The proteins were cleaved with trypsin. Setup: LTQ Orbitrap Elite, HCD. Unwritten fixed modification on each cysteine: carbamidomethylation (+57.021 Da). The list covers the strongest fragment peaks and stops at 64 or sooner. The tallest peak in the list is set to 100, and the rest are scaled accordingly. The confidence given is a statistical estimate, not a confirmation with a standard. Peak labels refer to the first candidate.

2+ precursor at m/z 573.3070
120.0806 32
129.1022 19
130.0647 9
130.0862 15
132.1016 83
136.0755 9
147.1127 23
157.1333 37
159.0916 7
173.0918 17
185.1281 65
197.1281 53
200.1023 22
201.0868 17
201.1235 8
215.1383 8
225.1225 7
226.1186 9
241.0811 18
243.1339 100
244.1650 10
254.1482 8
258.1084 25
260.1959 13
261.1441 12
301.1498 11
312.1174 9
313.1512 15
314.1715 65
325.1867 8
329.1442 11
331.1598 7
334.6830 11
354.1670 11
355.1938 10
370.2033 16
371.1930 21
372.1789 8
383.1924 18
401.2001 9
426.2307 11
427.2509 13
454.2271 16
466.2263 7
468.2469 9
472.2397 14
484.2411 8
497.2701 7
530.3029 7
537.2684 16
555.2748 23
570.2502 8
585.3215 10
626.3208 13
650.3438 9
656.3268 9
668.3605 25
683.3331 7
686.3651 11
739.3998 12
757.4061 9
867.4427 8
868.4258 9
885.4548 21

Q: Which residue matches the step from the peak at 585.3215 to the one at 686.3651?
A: The peaks are 101.0436 apart, matching threonine (T) with residue mass 101.0477.

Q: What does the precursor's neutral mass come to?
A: 1144.599 Da. Working: subtract the proton mass 1.00728 from the m/z, then multiply by 2.

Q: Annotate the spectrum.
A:
132.1016 y1 +I
261.1441 y2 +E
185.1281 b2 +IA
314.1715 b3 +E
427.2509 b4 +L
585.3215 b6 +SA
686.3651 b7 +T
757.4061 b8 +A
885.4548 b9 +Q
243.1339 y2-H2O
371.1930 y3-H2O
372.1789 y3-NH3
668.3605 b7-H2O
739.3998 b8-H2O
867.4427 b9-H2O
868.4258 b9-NH3
157.1333 a2
173.0918 internal AT
200.1023 internal AQ
201.0868 internal AE
201.1235 internal LS
258.1084 internal QE
301.1498 internal TAQ
329.1442 internal AQE
331.1598 internal SATA
401.2001 internal AELS

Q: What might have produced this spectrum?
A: {"IAELSATAQEI": "high"}

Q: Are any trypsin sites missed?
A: Missed cleavages: none.

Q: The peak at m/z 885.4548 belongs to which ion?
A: The identity of the m/z 885.4548 peak is b9: the first 9 residues (IAELSATAQ), charge 1+.

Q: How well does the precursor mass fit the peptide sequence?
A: m/z calculated: 573.3061. Resulting error: +1.6 ppm.

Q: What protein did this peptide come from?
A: Apolipoprotein B-100 (APOB, P04114), residues 4466 to 4476.